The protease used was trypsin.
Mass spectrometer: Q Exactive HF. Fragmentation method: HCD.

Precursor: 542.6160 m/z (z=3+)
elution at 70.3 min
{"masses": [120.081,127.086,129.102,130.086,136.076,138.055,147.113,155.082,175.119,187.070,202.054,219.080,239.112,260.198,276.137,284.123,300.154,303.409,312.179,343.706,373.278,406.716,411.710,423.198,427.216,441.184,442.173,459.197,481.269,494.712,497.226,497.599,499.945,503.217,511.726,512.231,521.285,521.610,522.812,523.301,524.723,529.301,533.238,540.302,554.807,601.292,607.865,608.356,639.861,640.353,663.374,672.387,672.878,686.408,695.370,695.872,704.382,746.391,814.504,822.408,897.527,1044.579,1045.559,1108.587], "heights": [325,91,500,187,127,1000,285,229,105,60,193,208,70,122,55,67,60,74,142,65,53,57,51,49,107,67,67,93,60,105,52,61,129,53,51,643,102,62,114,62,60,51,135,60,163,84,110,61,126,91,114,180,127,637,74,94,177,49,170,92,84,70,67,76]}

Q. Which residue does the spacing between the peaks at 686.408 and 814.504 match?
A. The interval measures 128.096 and matches lysine (K), residue mass 128.095.

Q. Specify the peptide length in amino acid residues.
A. Peptide length = 14 residues.

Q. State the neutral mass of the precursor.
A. Evaluating 3 × (m/z − 1.00728) gives 1624.826 Da.

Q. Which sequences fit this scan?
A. AM(ox)EGIFM(ox)KPSELLK
Estimated probability: 0.99

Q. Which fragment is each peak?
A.
mz,ion
147.113,y1 +K
260.198,y2 +L
373.278,y3 +L
686.408,y6 +PSE
343.706,y6++
814.504,y7 +K
481.269,y8++ +M(ox)
554.807,y9++ +F
639.861,y11++ +GI
704.382,y12++ +E
219.080,b2 +AM(ox)
129.102,y1-H2O
130.086,y1-NH3
522.812,y9-CH4SO++
607.865,y11-CH4SO++
672.387,y12-CH4SO++
695.370,y12-H2O++
695.872,y12-NH3++
155.082,b2-CH4SO
284.123,b3-CH4SO
521.285,precursor-CH4SO+++
300.154,int. EGI
427.216,int. PSEL
540.302,int. PSELL
120.081,Imm-F

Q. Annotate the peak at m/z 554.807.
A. The peak at m/z 554.807 is the ion y9++, which here means the last 9 residues (FMKPSELLK), charge 2+.

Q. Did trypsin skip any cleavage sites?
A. No missed sites.

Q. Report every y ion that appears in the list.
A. y1, y2, y3, y6, y7, y8, y9, y11 and y12.

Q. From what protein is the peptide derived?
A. Stromal cell-derived factor 2 (SDF2, Q99470), residues 190 to 203.